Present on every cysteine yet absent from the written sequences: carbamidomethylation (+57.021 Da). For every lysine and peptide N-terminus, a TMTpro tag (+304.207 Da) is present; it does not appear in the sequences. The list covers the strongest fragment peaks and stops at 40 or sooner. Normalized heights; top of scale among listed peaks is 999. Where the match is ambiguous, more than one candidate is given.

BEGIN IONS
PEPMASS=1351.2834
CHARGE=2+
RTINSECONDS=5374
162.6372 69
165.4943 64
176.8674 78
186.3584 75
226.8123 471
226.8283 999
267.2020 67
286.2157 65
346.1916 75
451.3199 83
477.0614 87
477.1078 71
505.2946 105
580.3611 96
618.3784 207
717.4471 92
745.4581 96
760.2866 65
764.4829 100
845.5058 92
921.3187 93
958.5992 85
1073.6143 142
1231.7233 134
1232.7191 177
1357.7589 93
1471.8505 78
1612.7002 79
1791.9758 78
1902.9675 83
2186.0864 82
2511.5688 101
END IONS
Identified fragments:
y1	451.32
y2	580.36
y4	764.48
y9	1231.72
b2	505.29
b3	618.38
b4	717.45
b5	845.51
b7	1073.61
b10	1357.76
y9 isotope	1232.72
Best match: AEIVQLDLGNLPEGALALEK, probability 0.99
Modifications: only the fixed ones | Calculated mass: 2700.5559 Da | Error: -1.3 ppm | Precursor neutral mass: 2700.552 Da | Stretches of unproven order: A1-E2, L6-D7, L8-N10, P12-L16, A17-L18

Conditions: Protein cleavage by trypsin. Data were collected on Orbitrap Fusion Lumos.